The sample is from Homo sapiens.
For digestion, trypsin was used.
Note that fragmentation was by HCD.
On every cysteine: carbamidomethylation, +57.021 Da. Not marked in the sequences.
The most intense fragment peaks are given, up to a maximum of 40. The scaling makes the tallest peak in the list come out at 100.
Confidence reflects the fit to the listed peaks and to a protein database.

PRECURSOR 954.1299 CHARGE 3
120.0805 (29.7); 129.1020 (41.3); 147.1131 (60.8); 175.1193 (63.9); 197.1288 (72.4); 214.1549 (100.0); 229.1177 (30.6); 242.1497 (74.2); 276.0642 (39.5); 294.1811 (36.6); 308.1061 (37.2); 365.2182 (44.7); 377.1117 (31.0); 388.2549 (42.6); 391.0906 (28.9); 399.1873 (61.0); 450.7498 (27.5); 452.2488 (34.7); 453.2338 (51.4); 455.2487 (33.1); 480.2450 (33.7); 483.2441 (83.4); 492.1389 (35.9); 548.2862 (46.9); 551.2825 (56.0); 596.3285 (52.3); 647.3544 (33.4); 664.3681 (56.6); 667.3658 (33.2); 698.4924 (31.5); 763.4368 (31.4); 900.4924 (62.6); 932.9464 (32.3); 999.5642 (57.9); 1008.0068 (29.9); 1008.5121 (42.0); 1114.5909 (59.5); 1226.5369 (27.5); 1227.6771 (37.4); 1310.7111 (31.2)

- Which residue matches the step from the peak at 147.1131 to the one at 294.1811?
  gap=147.0680; residue=phenylalanine (F); residue mass=147.0684

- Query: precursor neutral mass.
  Using (m/z − 1.00728) × 3, the mass is 2859.368 Da.

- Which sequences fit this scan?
  QLLDCDTPSVDLEM(ox)IDVHVLADAFK
Estimated probability: 99%

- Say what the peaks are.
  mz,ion
120.0805,immonium F
129.1020,y(1)-H2O
147.1131,y(1)
214.1549,a(2)
229.1177,int(LD)
242.1497,b(2)
276.0642,int(DC)
294.1811,y(2)
365.2182,y(3)
377.1117,int(CDT)
391.0906,int(DCD)
399.1873,int(PSVD)
450.7498,y(8)²⁺
452.2488,b(4)-H2O
453.2338,b(4)-NH3
480.2450,y(4)
492.1389,int(DCDT)
551.2825,y(5)
664.3681,y(6)
763.4368,y(7)
900.4924,y(8)
999.5642,y(9)
1008.0068,y(18)²⁺
1008.5121,y(18)²⁺ 13C
1114.5909,y(10)
1226.5369,b(11)-H2O
1227.6771,y(11)
1310.7111,y(12)-CH4SO

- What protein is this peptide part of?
  Phosphatidylinositol 3-kinase regulatory subunit alpha (PIK3R1, P27986), residues 163 to 187.

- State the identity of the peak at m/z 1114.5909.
  m/z 1114.5909 corresponds to y(10), i.e. the last 10 residues (DVHVLADAFK), charge 1+.